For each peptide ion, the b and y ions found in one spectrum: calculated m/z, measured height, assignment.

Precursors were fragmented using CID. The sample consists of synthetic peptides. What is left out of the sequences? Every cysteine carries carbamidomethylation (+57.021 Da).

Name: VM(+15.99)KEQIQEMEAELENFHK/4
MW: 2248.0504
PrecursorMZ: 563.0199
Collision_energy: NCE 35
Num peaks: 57
188.107 1 b3^2+
216.124 1 y3^2+
225.447 1 y5^3+
247.111 7 b2
252.628 1 b4^2+
263.141 3 y6^3+
273.145 3 y4^2+
284.172 6 y2
306.156 1 y7^3+
316.657 3 b5^2+
337.666 5 y5^2+
373.199 17 b6^2+
375.206 6 b3
394.208 42 y6^2+
416.529 5 y10^3+
431.240 8 y3
437.229 11 b7^2+
458.730 11 y7^2+
494.248 23 y8^2+
501.750 10 b8^2+
502.229 6 y12^3+
504.249 12 b4
539.924 11 y13^3+
545.283 59 y4
558.770 1 y9^2+
582.610 7 y14^3+
624.290 41 y10^2+
625.625 9 y15^3+
631.791 13 b10^2+
632.307 28 b5
667.310 21 b11^2+
668.323 100 y16^3+
674.326 40 y5
688.811 80 y11^2+
701.656 39 b17^3+
717.335 54 y17^3+
731.831 47 b12^2+
745.391 25 b6
752.840 58 y12^2+
787.410 38 y6
788.373 17 b13^2+
809.383 16 y13^2+
852.895 1 b14^2+
873.412 7 y14^2+
873.450 7 b7
909.916 2 b15^2+
916.452 9 y7
937.933 10 y15^2+
987.489 9 y8
1002.492 7 b8
1075.498 1 y17^2+
1116.532 3 y9
1133.533 1 b9
1247.573 1 y10
1262.576 1 b10
1333.613 1 b11
1376.615 1 y11

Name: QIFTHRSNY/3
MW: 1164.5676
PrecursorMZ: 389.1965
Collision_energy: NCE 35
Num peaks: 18
182.081 1 y1
242.150 1 b2
270.132 1 y4^2+
296.124 1 y2
314.166 1 b5^2+
338.662 1 y5^2+
383.156 100 y3
389.186 1 y6^2+
389.218 1 b3
392.217 1 b6^2+
435.733 1 b7^2+
462.720 8 y7^2+
490.266 1 b4
492.754 1 b8^2+
519.262 1 y8^2+
539.257 1 y4
676.316 1 y5
777.364 1 y6

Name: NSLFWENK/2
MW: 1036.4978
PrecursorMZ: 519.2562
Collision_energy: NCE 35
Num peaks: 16
147.113 1 y1
202.082 14 b2
261.156 7 y2
288.642 1 y4^2+
315.166 42 b3
362.177 1 y5^2+
390.198 9 y3
418.719 3 y6^2+
462.235 26 b4
576.278 44 y4
648.314 10 b5
723.346 100 y5
777.357 7 b6
836.430 52 y6
891.400 2 b7
923.462 2 y7

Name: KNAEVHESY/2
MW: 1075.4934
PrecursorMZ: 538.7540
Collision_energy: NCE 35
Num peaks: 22
182.081 15 y1
222.116 1 b4^2+
243.145 4 b2
268.111 1 y4^2+
269.113 18 y2
314.182 1 b3
317.645 1 y5^2+
340.180 19 b6^2+
382.167 2 y6^2+
398.156 7 y3
404.701 53 b7^2+
443.225 9 b4
448.217 100 b8^2+
474.707 1 y8^2+
542.293 2 b5
634.283 17 y5
679.352 39 b6
763.326 5 y6
808.395 28 b7
834.363 12 y7
895.427 3 b8
948.406 42 y8

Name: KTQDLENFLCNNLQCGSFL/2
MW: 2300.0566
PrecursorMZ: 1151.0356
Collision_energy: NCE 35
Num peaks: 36
358.208 2 b3
366.202 1 y3
423.224 3 y4
473.235 5 b4
545.282 7 b9^2+
583.254 28 y5
586.320 13 b5
625.298 2 b10^2+
682.319 7 b11^2+
711.313 28 y6
715.362 23 b6
739.341 3 b12^2+
824.397 13 y7
829.405 20 b7
938.440 14 y8
939.927 13 b15^2+
968.438 8 b16^2+
976.473 51 b8
1011.954 34 b17^2+
1052.483 23 y9
1085.488 89 b18^2+
1089.557 100 b9
1212.514 50 y10
1249.588 39 b10
1325.598 45 y11
1363.631 19 b11
1472.666 16 y12
1477.674 18 b12
1586.709 22 y13
1590.758 48 b13
1715.752 12 y14
1718.817 47 b14
1828.836 5 y15
1878.847 6 b15
1935.869 1 b16
1943.863 3 y16

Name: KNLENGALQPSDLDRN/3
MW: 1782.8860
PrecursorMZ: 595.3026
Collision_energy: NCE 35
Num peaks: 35
243.140 4 b4^2+
243.145 4 b2
259.140 2 y4^2+
289.162 1 y2
300.161 1 b5^2+
316.654 1 y5^2+
356.229 8 b3
360.170 1 y6^2+
364.190 2 b7^2+
404.189 4 y3
408.696 51 y7^2+
420.732 17 b8^2+
472.725 15 y8^2+
484.762 64 b9^2+
485.272 64 b4
517.273 4 y4
529.267 26 y9^2+
533.288 3 b10^2+
599.315 1 b5
632.300 3 y5
634.318 3 b12^2+
650.318 1 y12^2+
656.336 2 b6
690.859 3 b13^2+
719.332 3 y6
727.373 20 b7
748.373 1 b14^2+
771.381 1 y14^2+
816.385 100 y7
826.424 7 b15^2+
840.457 12 b8
944.443 14 y8
968.516 24 b9
1057.527 5 y9
1065.569 1 b10

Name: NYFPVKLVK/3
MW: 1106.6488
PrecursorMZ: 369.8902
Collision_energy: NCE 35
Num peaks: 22
147.113 6 y1
180.136 1 y3^2+
244.184 19 y4^2+
246.181 4 y2
278.114 14 b2
293.718 4 y5^2+
342.244 59 y6^2+
375.203 1 b6^2+
415.779 100 y7^2+
425.182 4 b3
431.745 3 b7^2+
481.279 1 b8^2+
487.360 2 y4
497.310 38 y8^2+
522.235 1 b4
586.429 1 y5
621.303 1 b5
683.481 2 y6
749.398 1 b6
830.550 1 y7
862.482 1 b7
961.551 1 b8

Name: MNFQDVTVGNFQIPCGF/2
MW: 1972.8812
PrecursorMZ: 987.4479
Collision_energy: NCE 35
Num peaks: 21
383.138 5 y3
393.159 6 b3
480.191 83 y4
521.218 9 b4
593.275 15 y5
721.334 9 y6
735.313 41 b6
836.361 17 b7
868.402 23 y7
935.429 67 b8
1039.467 100 y9
1106.494 13 b10
1138.535 21 y10
1239.583 86 y11
1253.562 5 b11
1338.651 6 y12
1381.620 12 b12
1453.678 6 y13
1494.705 90 b13
1581.737 3 y14
1591.757 2 b14

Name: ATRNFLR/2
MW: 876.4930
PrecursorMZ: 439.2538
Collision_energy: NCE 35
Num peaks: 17
173.092 6 b2
175.119 57 y1
222.122 1 b4^2+
275.161 3 y4^2+
288.203 13 y2
295.656 5 b5^2+
329.193 15 b3
352.198 20 b6^2+
353.211 13 y5^2+
403.735 13 y6^2+
435.271 4 y3
443.236 2 b4
549.314 38 y4
590.305 25 b5
703.389 100 b6
705.415 4 y5
806.463 1 y6